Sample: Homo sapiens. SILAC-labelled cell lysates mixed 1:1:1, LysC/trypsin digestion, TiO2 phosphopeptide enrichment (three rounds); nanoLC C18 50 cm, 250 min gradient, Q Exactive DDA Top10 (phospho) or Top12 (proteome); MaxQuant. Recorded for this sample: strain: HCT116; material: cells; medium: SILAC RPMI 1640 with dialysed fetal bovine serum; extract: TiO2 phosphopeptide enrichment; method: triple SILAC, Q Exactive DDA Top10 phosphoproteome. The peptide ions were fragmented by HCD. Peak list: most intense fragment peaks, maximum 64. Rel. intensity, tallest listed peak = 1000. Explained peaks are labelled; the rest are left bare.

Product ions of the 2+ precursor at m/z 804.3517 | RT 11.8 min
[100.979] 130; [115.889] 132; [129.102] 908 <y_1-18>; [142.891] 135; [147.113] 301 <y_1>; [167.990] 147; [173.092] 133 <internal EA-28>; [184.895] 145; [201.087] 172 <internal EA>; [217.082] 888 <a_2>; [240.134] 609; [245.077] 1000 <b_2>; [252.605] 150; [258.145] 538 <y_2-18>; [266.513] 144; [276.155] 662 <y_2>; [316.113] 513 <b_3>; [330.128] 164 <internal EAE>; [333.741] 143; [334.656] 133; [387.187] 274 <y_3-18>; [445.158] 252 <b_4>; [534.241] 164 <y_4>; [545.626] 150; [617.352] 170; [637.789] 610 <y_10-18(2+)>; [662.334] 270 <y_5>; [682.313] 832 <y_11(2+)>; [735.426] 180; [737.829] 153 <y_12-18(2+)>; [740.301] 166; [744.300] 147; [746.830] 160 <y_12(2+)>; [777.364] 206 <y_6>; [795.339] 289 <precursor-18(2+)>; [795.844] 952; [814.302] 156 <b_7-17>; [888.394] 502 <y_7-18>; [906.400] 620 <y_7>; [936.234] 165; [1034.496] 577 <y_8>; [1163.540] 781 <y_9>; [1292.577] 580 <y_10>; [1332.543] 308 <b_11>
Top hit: DEAEEKEDKEEEK [99%]
Mods: none
Error: +2.6 ppm
Backbone bonds with an ion: 11 of 12
Protein: Heat shock protein HSP 90-alpha (HSP90AA1, P07900)
Location: 233-245
Protein's organism: Homo sapiens